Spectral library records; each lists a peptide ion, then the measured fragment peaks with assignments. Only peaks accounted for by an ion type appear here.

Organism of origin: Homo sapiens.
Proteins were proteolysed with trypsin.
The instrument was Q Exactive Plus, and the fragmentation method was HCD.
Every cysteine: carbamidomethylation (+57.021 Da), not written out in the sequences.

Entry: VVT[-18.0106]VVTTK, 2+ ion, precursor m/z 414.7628
129.102 64 y1-18
130.086 19 y1-17
147.113 28 y1
171.149 21 a2
199.144 4 b2
230.150 4 y2-18
248.160 14 y2
254.187 8 a3
282.182 8 b3
349.209 25 y3
353.255 18 a4
365.229 68 y7(2+)
381.249 9 b4
448.277 28 y4
480.323 4 b5
547.342 8 y5
563.354 4 b6-18
630.386 4 y6
711.440 7 y7-18
729.450 100 y7
Probability correct: 0.90

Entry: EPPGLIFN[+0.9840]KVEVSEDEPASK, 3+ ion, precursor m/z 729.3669
120.081 19 imm. F
129.102 30 y1-18
147.113 21 y1
199.107 36 a2
209.091 30 b2-18
227.103 22 b2
268.167 22 PGL internal
363.168 33 b4-18
381.252 19 PGLI internal
402.233 45 y4
476.251 52 b5-18
531.279 17 y5
589.327 18 b6-18
654.001 21 y18(3+)
654.336 53 b12-17(2+)
716.853 25 y13(2+)
717.351 41 y13(2+) iso1
790.382 60 y14(2+)
846.917 26 y15(2+)
862.385 53 y8
961.442 25 y9
980.492 100 y18(2+)
1090.498 33 y10
1189.561 31 y11
Probability correct: 0.98